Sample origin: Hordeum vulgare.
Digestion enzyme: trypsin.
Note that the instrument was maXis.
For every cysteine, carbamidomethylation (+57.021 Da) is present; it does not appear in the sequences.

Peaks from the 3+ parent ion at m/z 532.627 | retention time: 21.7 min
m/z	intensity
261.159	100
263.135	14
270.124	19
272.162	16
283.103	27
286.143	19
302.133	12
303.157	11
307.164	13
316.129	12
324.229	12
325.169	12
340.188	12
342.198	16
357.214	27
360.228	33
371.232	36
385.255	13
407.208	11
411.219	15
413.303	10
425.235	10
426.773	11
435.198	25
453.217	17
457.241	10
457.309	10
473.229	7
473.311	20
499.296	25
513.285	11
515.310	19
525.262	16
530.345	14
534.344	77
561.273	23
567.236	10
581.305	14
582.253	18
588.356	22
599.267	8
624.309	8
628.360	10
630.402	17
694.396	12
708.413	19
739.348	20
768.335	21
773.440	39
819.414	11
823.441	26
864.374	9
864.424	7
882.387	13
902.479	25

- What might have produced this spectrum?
  IKEVSHEWNLVNK
How sure: very high

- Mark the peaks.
  y2 at 261.159, y3 at 360.228, y4 at 473.311, y6 at 773.440, y7 at 902.479, b3 at 371.232, b6 at 694.396, b7 at 823.441, internal-EVSH at 453.217, internal-WNLV at 513.285, internal-HEWN at 567.236

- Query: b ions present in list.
  b3, b6 and b7.

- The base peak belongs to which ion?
  m/z 261.159 is due to y2, that is, the last 2 residues (NK), charge 1+.

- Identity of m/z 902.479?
  mz=902.479; ion=y7; description=the last 7 residues (EWNLVNK), charge 1+

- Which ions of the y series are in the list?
  y2, y3, y4, y6 and y7.